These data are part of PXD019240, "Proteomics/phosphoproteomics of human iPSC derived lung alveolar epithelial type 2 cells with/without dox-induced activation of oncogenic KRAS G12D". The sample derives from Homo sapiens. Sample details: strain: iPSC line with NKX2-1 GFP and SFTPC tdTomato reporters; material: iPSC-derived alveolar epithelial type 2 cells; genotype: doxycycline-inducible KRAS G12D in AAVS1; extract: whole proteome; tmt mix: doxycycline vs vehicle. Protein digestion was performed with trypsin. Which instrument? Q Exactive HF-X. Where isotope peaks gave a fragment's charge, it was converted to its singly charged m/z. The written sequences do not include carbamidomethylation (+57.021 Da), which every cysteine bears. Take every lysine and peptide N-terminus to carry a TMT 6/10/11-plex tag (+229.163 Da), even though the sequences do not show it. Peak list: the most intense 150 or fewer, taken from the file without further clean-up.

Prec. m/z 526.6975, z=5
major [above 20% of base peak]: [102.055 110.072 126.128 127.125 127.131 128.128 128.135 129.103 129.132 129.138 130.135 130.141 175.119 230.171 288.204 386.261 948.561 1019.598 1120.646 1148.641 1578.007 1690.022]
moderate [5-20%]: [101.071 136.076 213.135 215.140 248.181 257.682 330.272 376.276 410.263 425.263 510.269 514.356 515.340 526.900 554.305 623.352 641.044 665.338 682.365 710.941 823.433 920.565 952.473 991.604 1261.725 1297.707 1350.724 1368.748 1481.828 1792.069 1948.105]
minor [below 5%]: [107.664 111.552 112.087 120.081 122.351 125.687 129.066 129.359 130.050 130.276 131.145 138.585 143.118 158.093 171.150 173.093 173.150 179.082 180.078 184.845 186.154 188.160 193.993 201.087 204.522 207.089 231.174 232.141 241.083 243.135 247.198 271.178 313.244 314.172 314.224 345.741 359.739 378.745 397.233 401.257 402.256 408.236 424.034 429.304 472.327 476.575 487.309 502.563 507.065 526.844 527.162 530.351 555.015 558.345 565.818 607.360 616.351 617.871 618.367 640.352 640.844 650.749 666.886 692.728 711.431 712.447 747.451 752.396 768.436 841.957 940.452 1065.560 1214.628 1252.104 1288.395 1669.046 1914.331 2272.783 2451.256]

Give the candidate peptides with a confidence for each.
MKTEAELAKEEQEHLR (prob. 99%)

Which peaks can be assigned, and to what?
y1	175.119
y2	288.204
y3	425.263
y3²⁺	213.135
y4	554.305
y5	682.365
y7	940.452
y8	1297.707
y9	1368.748
y10	1481.828
b2²⁺	359.739
b3²⁺	410.263
b4	948.561
b5	1019.598
b6	1148.641
b7	1261.725
b8²⁺	666.886
b9	1690.022
b11	1948.105
b12³⁺	692.728
y1-NH3	158.093
y2-NH3	271.178
y3-NH3	408.236
y5-NH3	665.338
y8-H2O²⁺	640.352
y8-NH3²⁺	640.844
b3-H2O²⁺	401.257
b6-H2O²⁺	565.818
a4	920.565
a5	991.604
a6	1120.646
int EA-CO	173.093
int EA	201.087
int EL-CO	215.140
int EL	243.135
int AEL	314.172
int AK	429.304
int KE	487.309
int AKE	558.345
int KEE	616.351
Imm-Q	101.071
Imm-E	102.055
Imm-H	110.072
Imm-R-NH3	112.087
intact tag	230.171
reporter ion	126.128
reporter ion	127.125
reporter ion	127.131
reporter ion	128.128
reporter ion	128.135
reporter ion	129.132
reporter ion	129.138
reporter ion	130.135
reporter ion	130.141
reporter ion	131.145
intact tag+i	231.174

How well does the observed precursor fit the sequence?
Compared with the calculated m/z (526.6976), the error amounts to -0.1 ppm.

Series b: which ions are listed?
b2, b3, b4, b5, b6, b7, b8, b9, b11 and b12.

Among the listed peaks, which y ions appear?
y1, y2, y3, y4, y5, y7, y8, y9 and y10.

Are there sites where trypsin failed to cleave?
2 skipped, after K2 and K9.